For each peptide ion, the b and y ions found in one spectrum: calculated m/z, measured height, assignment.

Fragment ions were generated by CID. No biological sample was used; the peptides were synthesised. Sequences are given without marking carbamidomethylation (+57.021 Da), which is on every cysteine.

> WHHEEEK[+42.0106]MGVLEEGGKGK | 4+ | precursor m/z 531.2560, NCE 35
204.134,3 y2
223.640,3 y5^2
288.161,6 y6^2
324.146,5 b2
325.182,1 y10^3
352.682,8 y7^2
360.148,7 b5^2
368.862,2 y11^3
383.831,1 b8^3
389.251,5 y4
402.838,4 b9^3
409.224,18 y8^2
424.670,6 b6^2
425.564,8 y12^3
435.861,2 b10^3
446.272,36 y5
458.759,7 y9^2
461.204,7 b3
468.578,4 y13^3
473.556,4 b11^3
487.269,60 y10^2
509.723,68 b7^2
511.592,19 y14^3
516.570,9 b12^3
552.790,28 y11^2
554.607,1 y15^3
559.584,3 b13^3
575.315,57 y6
578.591,2 b14^3
590.247,2 b4
597.598,2 b15^3
600.293,12 y16^3
603.753,46 b9^2
637.842,18 y12^2
640.297,12 b16^3
645.979,29 y17^3
653.288,100 b10^2
659.304,4 b17^3
702.364,13 y13^2
704.357,34 y7
709.830,22 b11^2
719.290,3 b5
766.885,5 y14^2
774.351,24 b12^2
817.441,10 y8
831.406,3 y15^2
838.872,3 b13^2
848.332,4 b6
895.894,1 b15^2
1018.438,2 b7

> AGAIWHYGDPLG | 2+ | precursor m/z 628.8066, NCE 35
200.103,2 b3
286.176,24 y3
313.187,5 b4
318.666,2 b6^2
401.203,3 y4
458.225,2 y5
486.222,2 b9^2
499.266,8 b5
529.259,11 y9^2
534.749,29 b10^2
564.777,5 y10^2
591.291,100 b11^2
593.288,4 y11^2
621.288,3 y6
636.325,4 b6
758.347,14 y7
799.389,6 b7
856.410,7 b8
944.426,32 y8
971.437,56 b9
1057.510,3 y9
1068.490,8 b10

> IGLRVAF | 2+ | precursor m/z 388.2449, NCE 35
166.086,56 y1
171.113,18 b2
237.123,13 y2
284.197,3 b3
303.192,2 y5^2
305.705,14 b6^2
336.192,3 y3
440.298,10 b4
492.293,14 y4
539.366,18 b5
605.377,44 y5
610.404,100 b6
662.398,78 y6